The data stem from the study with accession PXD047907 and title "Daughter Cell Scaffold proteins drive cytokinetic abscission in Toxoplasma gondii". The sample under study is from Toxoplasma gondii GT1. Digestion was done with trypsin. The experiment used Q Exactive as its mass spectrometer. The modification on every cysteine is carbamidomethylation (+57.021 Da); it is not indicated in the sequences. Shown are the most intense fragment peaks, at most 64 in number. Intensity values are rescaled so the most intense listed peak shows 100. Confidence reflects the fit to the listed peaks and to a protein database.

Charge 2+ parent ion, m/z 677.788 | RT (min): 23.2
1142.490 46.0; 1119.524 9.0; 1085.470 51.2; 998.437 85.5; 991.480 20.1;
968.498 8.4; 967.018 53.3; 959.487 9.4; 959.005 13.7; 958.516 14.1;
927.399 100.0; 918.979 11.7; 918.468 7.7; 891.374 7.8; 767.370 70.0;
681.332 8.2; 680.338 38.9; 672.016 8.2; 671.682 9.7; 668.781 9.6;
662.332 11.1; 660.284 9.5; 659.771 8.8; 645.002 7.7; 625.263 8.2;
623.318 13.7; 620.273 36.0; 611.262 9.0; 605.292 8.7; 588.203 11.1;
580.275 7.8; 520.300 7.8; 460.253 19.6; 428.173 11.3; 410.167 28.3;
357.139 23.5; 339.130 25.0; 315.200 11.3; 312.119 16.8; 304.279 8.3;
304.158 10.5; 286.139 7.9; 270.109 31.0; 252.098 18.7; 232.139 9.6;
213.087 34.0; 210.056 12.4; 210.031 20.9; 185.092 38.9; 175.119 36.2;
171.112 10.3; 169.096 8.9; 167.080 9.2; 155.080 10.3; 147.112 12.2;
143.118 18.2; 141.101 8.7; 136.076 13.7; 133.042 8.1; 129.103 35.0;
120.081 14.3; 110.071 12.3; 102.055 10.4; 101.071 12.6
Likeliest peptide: DPGSACSGYGVER
Estimated probability: 99%
Alternative assignments: n/a
PTMs: only the fixed ones
Monoisotopic mass: 1353.5619 Da
Share of listed intensity explained: 64%
From protein: Beta'-coat protein (TGGT1_235020, S7UVW7)
Position in protein: 1167-1179
Taxon: Toxoplasma gondii
Residues the ladder does not order: G10-V11
Assigned peaks: 927.399 (y8) | 998.437 (y9) | 767.370 (y7) | 1085.470 (y10) | 1142.490 (y11) | 185.092 (a2) | 680.338 (y6) | 175.119 (y1) | 620.273 (y12^2) | 213.087 (b2) | 270.109 (b3) | 410.167 (b5-H2O) | 339.130 (b4-H2O) | 357.139 (b4) | 460.253 (y4) | 252.098 (b3-H2O) | 623.318 (y5) | 136.076 (imm(Y)) | 428.173 (b5) | 662.332 (y6-H2O) | 588.203 (b6) | 304.158 (y2) | 102.055 (imm(E)) | 155.080 (int PG) | 668.781 (precursor-H2O^2) | 611.262 (y12-H2O^2) | 133.042 (imm(C(cam))) | 286.139 (int GVE)